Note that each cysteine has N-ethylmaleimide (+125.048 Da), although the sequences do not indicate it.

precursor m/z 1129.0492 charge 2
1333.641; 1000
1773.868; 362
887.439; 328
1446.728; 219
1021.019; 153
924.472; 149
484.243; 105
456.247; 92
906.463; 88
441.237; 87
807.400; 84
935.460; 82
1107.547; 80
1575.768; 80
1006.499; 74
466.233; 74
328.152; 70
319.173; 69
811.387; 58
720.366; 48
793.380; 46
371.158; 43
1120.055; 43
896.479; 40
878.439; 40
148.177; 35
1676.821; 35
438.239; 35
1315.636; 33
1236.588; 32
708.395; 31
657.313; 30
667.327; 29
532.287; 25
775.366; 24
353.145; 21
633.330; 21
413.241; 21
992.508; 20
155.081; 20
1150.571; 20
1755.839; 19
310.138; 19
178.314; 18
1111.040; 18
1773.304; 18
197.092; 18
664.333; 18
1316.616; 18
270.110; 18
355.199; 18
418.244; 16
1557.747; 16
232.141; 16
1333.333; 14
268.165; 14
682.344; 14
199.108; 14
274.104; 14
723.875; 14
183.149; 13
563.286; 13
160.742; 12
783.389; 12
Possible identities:
* TDGPLPTELPETAQSSTNVSGR (confident, 99%)
PTMs: none | Chemical formula: C93H153N27O38 | Error: -1.4 ppm | Cleavages seen: 19 of 21 | Stretches of unproven order: T1-D2, G21-R22
Peak labels: GP internal (155.081), PT internal (199.108), y2+ (232.141), GPL internal (268.165), DGP internal (270.110), b3+ (274.104), y3+ (319.173), PTE internal (328.152), b4-H2O+ (353.145), b4+ (371.158), y4+ (418.244), LPTE internal (441.237), a5+ (456.247), b5-H2O+ (466.233), b5+ (484.243), y5+ (532.287), b6-H2O+ (563.286), y6+ (633.330), b7-H2O+ (664.333), y13++ (667.327), b7+ (682.344), y7+ (720.366), a8+ (783.389), b8-H2O+ (793.380), y8+ (807.400), b8+ (811.387), y17-H2O++ (878.439), y17++ (887.439), a9+ (896.479), b9-H2O+ (906.463), b9+ (924.472), y9+ (935.460), y19++ (992.508), y10+ (1006.499), y20++ (1021.019), y11+ (1107.547), precursor-H2O++ (1120.055), b11+ (1150.571), y12+ (1236.588), y13-H2O+ (1315.636), y13-NH3+ (1316.616), y13+ (1333.641), y14+ (1446.728), y15-H2O+ (1557.747), y15+ (1575.768), y16+ (1676.821), y17+ (1773.868)

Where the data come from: Species in the dataset: Yarrowia lipolytica and Rhodotorula toruloides. Conditions of this sample: strain: IFO0880; material: cells; method: label-free data-dependent acquisition, Orbitrap Fusion Lumos. The sample was digested using trypsin. Fragmentation technique: HCD.